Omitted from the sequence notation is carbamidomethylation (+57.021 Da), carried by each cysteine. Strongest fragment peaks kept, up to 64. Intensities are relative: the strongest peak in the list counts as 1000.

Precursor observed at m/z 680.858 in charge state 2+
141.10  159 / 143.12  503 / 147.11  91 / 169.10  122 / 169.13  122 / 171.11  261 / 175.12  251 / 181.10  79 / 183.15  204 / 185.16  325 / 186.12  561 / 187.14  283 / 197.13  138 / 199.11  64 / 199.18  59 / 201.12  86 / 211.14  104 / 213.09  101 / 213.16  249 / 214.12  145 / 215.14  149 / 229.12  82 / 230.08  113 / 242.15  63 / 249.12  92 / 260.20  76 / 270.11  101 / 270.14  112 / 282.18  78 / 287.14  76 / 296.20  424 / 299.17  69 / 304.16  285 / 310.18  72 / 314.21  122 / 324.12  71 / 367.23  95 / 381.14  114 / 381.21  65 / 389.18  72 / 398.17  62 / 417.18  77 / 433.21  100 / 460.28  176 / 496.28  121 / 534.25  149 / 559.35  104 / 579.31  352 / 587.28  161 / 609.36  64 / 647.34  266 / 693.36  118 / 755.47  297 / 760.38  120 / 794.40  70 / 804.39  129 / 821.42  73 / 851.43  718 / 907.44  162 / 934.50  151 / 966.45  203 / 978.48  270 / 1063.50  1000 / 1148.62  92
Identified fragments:
y1: 147.11
y2: 260.20
y4: 460.28
y5: 559.35
y7: 755.47
b2: 214.12
a2: 186.12
Best hit: NVDNYPVVAELK
Assignment confidence: very likely
Other contenders: none found
Modified residues: none
Elemental formula: C61H97N15O20
Calculated monoisotopic mass: 1359.7034 Da
Intensity explained: 13%
Backbone bonds with an ion: 6 of 11
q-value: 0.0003
Protein match: alpha-glucosidase (MMYC01_204892, A0A175VZG2)
Organism: Madurella mycetomatis
Measured neutral mass: 1359.701 Da
Residues the ladder does not order: N1-V2, D3-Y5, P6-V7, A9-E10
Probably mixed in: LVTIIQNPTAYK, charge 2, m/z 680.90; its peaks: b2 213.16, y2 310.18, b3 314.21, y3 381.21, y5 579.31, y6 693.36, y7 821.42, y8 934.50

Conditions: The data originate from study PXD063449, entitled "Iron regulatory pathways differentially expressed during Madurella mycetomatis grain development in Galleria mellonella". The origin of the sample is Madurella mycetomatis. Mycelia grown 7 days in iron-deplete medium, ground in liquid nitrogen, SDS lysis, FASP tryptic digest; 250 ng peptides on Dionex RSLCnano with Q Exactive, 2 h 13 min gradient, Top15 DDA; Proteome Discoverer search. Conditions of this sample: strain: MM55; material: mycelia; treatment: iron limitation; time: 7 days; medium: iron-deplete yeast nitrogen base with glucose and glutamine, pH 6.5; extract: SDS lysate, FASP tryptic digest. Proteins were digested with trypsin. Which instrument and fragmentation? Q Exactive and HCD.